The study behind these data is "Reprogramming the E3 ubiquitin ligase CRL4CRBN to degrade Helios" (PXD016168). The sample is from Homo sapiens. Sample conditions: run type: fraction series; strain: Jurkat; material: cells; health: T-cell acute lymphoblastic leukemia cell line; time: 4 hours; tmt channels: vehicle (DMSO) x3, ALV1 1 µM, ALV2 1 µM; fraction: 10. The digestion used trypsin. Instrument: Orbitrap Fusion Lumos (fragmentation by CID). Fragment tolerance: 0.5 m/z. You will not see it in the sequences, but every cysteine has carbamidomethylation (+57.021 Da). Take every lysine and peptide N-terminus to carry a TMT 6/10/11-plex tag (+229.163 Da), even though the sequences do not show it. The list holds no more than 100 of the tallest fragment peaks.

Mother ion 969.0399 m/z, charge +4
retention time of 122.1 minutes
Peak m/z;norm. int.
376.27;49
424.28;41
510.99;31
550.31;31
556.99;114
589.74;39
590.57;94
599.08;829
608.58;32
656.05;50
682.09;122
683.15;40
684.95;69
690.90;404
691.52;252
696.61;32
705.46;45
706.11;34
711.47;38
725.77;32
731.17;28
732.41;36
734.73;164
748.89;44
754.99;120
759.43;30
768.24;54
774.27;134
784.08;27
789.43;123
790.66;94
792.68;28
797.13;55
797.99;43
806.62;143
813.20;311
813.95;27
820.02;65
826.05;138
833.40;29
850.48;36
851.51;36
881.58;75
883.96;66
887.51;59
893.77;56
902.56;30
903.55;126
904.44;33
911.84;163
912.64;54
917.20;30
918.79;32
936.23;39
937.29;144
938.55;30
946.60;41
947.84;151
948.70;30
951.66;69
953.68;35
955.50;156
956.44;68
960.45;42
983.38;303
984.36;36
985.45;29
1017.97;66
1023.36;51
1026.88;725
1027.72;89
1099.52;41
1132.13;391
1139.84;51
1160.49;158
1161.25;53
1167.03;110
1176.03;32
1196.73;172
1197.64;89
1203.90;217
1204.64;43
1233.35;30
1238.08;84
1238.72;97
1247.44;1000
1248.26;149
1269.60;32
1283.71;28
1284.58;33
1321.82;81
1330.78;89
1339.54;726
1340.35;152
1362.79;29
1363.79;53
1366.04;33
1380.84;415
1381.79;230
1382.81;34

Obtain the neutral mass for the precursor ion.
Using (m/z − 1.00728) × 4, the mass is 3872.130 Da.

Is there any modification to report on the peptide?
No, none.

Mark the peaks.
y1 376.27, y5 732.41, y6 789.43, y7 903.55, y9 1099.52, y10 1196.73, y10(2+) 599.08, y11 1283.71, y12 1380.84, y12(2+) 690.90, y13(2+) 734.73, y15(2+) 806.62, y17(2+) 911.84, y18(2+) 955.50, b6(2+) 556.99, b11(2+) 813.20, b14(2+) 947.84, b15(2+) 983.38, b16(2+) 1026.88, b18(2+) 1132.13, b19(2+) 1160.49, b20(2+) 1203.90, b21(2+) 1247.44, b23(2+) 1339.54, y12-H2O 1362.79, y7 13C 904.44, y10 13C 1197.64, y12 13C 1381.79

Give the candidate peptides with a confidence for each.
VPEVTKPSLSQPTAASPIGSSPSPPVNGGNNAK
Posterior probability: 99%